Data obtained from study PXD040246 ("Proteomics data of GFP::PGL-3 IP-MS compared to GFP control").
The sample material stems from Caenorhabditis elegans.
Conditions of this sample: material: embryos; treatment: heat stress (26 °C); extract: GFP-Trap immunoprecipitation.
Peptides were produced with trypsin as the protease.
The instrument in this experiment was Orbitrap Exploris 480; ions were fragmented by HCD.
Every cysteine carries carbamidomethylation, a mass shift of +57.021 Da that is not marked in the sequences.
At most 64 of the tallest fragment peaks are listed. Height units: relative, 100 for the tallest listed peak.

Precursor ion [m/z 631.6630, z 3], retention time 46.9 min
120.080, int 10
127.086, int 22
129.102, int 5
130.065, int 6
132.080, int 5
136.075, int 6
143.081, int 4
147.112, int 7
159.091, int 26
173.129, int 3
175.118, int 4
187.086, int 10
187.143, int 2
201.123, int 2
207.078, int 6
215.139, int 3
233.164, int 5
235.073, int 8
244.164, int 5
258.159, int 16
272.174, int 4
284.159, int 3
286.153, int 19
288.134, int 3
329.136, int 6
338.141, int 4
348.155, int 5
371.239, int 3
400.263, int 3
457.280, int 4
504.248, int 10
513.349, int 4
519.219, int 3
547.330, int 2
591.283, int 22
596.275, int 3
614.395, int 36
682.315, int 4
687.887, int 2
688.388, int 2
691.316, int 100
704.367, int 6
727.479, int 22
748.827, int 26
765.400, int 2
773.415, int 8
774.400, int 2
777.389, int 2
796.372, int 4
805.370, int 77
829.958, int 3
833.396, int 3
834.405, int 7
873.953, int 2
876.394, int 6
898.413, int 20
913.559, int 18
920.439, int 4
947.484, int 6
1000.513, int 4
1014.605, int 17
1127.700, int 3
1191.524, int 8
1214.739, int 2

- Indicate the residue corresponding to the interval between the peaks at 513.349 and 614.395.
  The gap equals 101.046 and corresponds to threonine (T), which has a residue mass of 101.048.

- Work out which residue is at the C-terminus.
  K = lysine.

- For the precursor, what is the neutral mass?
  (m/z − 1.00728) × 3 = 1891.967 Da.

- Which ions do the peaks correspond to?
  147.112 (y1 +K), 244.164 (y2 +P), 400.263 (y3 +R), 513.349 (y4 +I), 614.395 (y5 +T), 727.479 (y6 +I), 913.559 (y7 +W), 457.280 (y7^2), 1014.605 (y8 +T), 1127.700 (y9 +L), 1214.739 (y10 +S), 687.887 (y11^2 +C), 773.415 (y13^2 +GN), 829.958 (y14^2 +L), 235.073 (b2 +M[Oxidation]S), 348.155 (b3 +L), 519.219 (b5 +GN), 873.953 (b15^2), 129.102 (y1-18), 284.159 (b3-64), 207.078 (a2), 371.239 (internal TIR), 159.091 (Imm-W), 688.388 (y11^2 iso1)

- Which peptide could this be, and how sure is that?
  {"M[Oxidation]SLGNCSLTWITIRPK": "confident"}

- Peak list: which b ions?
  b2, b3, b5 and b15.

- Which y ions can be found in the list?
  y1, y2, y3, y4, y5, y6, y7, y8, y9, y10, y11, y13 and y14.

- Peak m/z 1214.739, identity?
  What appears at m/z 1214.739 is y10, namely the last 10 residues (SLTWITIRPK), charge 1+.

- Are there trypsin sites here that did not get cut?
  None present.